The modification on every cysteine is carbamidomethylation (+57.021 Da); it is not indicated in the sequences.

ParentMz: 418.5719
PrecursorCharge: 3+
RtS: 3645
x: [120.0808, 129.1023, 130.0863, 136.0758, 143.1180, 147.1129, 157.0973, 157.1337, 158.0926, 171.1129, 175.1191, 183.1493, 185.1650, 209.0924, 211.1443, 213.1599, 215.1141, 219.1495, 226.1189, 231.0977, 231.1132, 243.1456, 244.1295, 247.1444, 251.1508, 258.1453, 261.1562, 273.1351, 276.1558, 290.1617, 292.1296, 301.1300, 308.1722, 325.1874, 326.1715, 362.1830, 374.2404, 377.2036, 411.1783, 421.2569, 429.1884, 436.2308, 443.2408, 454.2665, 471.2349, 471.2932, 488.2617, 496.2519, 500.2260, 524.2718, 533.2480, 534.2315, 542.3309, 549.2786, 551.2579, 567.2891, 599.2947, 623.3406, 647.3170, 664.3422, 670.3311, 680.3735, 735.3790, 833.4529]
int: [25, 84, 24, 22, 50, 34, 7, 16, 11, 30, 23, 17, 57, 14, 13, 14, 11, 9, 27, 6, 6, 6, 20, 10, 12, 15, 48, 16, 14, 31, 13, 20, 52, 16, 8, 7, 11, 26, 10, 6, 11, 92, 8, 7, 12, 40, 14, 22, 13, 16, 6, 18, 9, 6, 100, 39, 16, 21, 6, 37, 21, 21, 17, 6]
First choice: LGLHYQAPLNK - very high
PTMs: none
Formula: C58H92N16O15
Calculated monoisotopic mass: 1252.6928 Da
Error: +0.8 ppm
Bonds covered: 7 of 10
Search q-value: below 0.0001
Organism: Fusobacterium nucleatum
Observed mass: 1252.694 Da
Order not fixed by the main ion series: L1-G2, L3-H4, Y5-Q6
Annotated peaks:
y1-H2O 129.10
internal GLH 308.17
a2 143.12
y2 261.16
y4 471.29
y1 147.11
b2 171.11
y1-NH3 130.09
immonium Y 136.08
y2-NH3 244.13
internal PLN 325.19
internal HYQA 500.23
internal GLHY 471.23
y3 374.24
internal HYQ 429.19
y5 542.33
y4-NH3 454.27
b4 421.26
y7 833.45
y2-H2O 243.15

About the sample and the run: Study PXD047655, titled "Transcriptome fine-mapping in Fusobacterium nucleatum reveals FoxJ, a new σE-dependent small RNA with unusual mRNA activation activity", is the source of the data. The sample was taken from Fusobacterium nucleatum subsp. nucleatum ATCC 23726. Sample conditions: strain: ATCC 23726; material: cells; genome: NZ_CP028109.1. The peptides result from digestion with trypsin. Spectra were recorded on Orbitrap Fusion using HCD fragmentation.